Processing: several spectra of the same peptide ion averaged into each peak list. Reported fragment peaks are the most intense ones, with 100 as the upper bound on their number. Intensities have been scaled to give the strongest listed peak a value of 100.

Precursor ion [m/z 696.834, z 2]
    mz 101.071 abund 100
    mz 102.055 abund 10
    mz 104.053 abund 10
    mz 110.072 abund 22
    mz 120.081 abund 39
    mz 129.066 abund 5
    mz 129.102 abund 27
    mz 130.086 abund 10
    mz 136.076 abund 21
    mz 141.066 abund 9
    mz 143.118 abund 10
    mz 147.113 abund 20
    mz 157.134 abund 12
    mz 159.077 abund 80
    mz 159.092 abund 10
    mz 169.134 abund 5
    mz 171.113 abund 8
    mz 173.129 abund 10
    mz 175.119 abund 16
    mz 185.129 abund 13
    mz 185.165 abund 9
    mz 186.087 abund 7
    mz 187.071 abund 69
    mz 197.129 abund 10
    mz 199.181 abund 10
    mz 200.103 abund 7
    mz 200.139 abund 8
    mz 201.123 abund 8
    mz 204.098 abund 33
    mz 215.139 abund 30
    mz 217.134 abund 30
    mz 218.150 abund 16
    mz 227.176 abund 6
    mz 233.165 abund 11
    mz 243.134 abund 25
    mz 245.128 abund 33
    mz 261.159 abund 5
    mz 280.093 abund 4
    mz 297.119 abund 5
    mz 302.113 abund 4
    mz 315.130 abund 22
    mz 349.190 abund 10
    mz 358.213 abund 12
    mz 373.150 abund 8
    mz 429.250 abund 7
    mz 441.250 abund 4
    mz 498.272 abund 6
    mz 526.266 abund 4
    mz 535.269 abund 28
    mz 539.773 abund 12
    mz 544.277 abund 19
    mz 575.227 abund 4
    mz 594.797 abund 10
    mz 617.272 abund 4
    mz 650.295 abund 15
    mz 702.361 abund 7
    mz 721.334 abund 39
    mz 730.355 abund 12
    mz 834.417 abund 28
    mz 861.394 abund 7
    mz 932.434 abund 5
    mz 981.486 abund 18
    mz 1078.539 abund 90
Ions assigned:
Imm-Q 101.071
y(9) 1078.539
a(2) 159.077
b(2) 187.071
y(6) 721.334
Imm-F 120.081
int. PF 245.128
int. PF-CO 217.134
y(7) 834.417
y(4) 535.269
y(1)-H2O 129.102
b(3) 315.130
y(1) 147.113
int. PFIAD 544.277
y(8) 981.486
y(2) 218.150
y(5) 650.295
int. IA 185.129
int. PFI 358.213
int. IA-CO 157.134
int. PFIADW 730.355
y(9)++ 539.773
int. FI-CO 233.165
Imm-W 159.092
y(1)-NH3 130.086
y(10)-H2O++ 594.797
y(3) 349.190
Imm-M 104.053
y(2)-NH3 201.123
int. ADW 373.150
y(2)-H2O 200.139
int. PFIA 429.250
int. AQ 200.103
b(3)-H2O 297.119
int. FI 261.159
int. DW 302.113
Likeliest peptide: DAQPFIADWMAK
Conf.: 0.99
Alternatives: none in contention
Formula: C64H93N15O18S
Calculated mass: 1391.6544 Da
Cleavages seen: 10 of 11
Protein: Thioesterase 1/protease 1/lysophospholipase L1 (tesA, P0ADA1)
Residues: 187-198
Protein's organism: Escherichia coli

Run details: The sample was sourced from Escherichia coli. These are HCD spectra.